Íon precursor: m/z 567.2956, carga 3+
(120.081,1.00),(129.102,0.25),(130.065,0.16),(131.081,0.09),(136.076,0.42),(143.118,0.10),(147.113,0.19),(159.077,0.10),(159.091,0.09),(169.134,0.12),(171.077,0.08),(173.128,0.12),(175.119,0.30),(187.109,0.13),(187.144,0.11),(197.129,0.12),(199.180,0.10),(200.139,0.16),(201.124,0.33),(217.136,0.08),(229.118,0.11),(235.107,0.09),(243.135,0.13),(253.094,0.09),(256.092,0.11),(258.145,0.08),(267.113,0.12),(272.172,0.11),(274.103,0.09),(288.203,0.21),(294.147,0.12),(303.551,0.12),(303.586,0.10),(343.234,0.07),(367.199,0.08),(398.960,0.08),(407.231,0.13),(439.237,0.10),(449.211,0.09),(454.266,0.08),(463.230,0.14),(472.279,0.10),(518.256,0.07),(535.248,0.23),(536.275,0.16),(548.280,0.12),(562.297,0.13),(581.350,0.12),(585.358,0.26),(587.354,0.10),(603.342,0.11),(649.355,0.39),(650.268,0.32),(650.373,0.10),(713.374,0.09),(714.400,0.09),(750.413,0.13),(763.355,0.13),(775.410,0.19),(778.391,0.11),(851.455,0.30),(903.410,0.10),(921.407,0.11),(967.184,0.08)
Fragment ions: immonium F (120.081) | y1-H2O (129.102) | y1 (147.113) | y2 (294.147) | y3-CH4SO (343.234) | y3 (407.231) | internal PHDV (449.211) | b4 (463.230) | y4-CH4SO (472.279) | y4-H2O (518.256) | y4 (536.275) | internal PHDVV (548.280) | b5 (562.297) | y5-CH4SO (585.358) | y5 (649.355) | y6-CH4SO (714.400) | b7 (775.410) | y6 (778.391)
Rank 1: LPHDVVNFEIELM(+15.99)K
Confidence: 99%
Elemental formula: C77H122N18O23S | Theoretical neutral mass: 1698.8651 Da | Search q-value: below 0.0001 | From protein: Dihydropyrimidine dehydrogenase [NADP(+)] (DPYD, F1N549) | Neutral mass: 1698.865 Da | Order taken from the database: L1-D4, V6-N7

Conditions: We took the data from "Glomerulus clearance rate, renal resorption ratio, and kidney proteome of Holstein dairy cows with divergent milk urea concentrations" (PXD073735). The sample was prepared from Bos taurus. Recorded for this sample: strain: German Holstein; material: kidney cortex and medulla; medium: total mixed ration, 15% crude protein. Proteins were subjected to digestion with trypsin. The data come from Q Exactive HF.